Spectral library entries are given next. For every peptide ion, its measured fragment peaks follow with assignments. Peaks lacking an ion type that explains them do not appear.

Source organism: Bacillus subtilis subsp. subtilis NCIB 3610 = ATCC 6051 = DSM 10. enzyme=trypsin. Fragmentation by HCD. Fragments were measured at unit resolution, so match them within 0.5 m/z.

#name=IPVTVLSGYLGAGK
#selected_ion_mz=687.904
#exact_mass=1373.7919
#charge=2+
# Ion m/z|Rel. Int.|ion
204.16|0.243|y2
211.10|0.732|b2
393.12|0.272|b4-H2O
445.20|0.561|y5
510.27|0.350|b5
631.29|0.540|y13²⁺
665.24|0.377|y7
679.08|0.948|precursor-H2O²⁺
752.26|0.852|y8
865.38|0.792|y9
866.43|0.260|y9 13C
964.49|0.440|y10
1065.46|1.000|y11
1066.51|0.356|y11 13C
1164.58|0.397|y12
1165.73|0.244|y12 13C
$$$$
Confidence in the match: very strong, 99%

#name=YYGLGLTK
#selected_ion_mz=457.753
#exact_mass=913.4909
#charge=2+
# Ion m/z|Rel. Int.|ion
248.14|0.270|y2
299.17|0.828|a2
327.10|0.093|b2
361.25|0.077|y3
384.05|0.078|b3
401.16|0.075|y4-NH3
418.27|0.174|y4
531.30|0.091|y5
588.25|1.000|y6
589.32|0.184|y6 13C
751.34|0.512|y7
752.53|0.070|y7 13C
$$$$
Confidence in the match: very strong, 99%

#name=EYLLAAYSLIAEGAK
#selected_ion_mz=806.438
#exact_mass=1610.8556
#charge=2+
# Ion m/z|Rel. Int.|ion
201.07|0.187|y2-NH3
265.10|0.697|a2
275.16|0.418|y3
293.13|1.000|b2
388.14|0.386|b3-H2O
404.22|0.223|y4
406.11|0.656|b3
475.24|0.388|y5
501.24|0.222|b4-H2O
588.27|0.316|y6
701.28|0.205|y7
788.33|0.486|y8
789.27|0.195|y8 13C
951.44|0.742|y9
952.58|0.219|y9 13C
1022.53|0.597|y10
1023.48|0.318|y10 13C
1093.48|0.953|y11
1094.49|0.408|y11 13C
$$$$
Confidence in the match: very strong, 99%

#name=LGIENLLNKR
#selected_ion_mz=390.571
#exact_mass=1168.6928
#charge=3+
# Ion m/z|Rel. Int.|ion
209.21|0.062|y3²⁺
215.19|0.176|y5³⁺
303.33|0.115|y2
322.26|0.077|y5²⁺
334.04|0.095|y8³⁺
379.30|0.399|y6²⁺
417.29|0.441|y3
418.22|0.076|y3 13C
443.94|0.519|y7²⁺
500.40|0.442|y8²⁺
527.15|0.075|b5
528.67|1.000|y9²⁺
530.23|0.718|y4
531.22|0.227|y4 13C
643.38|0.317|y5
644.31|0.055|y5 13C
757.31|0.517|y6
758.38|0.219|y6 13C
886.46|0.492|y7
887.47|0.247|y7 13C
$$$$
Confidence in the match: very strong, 99%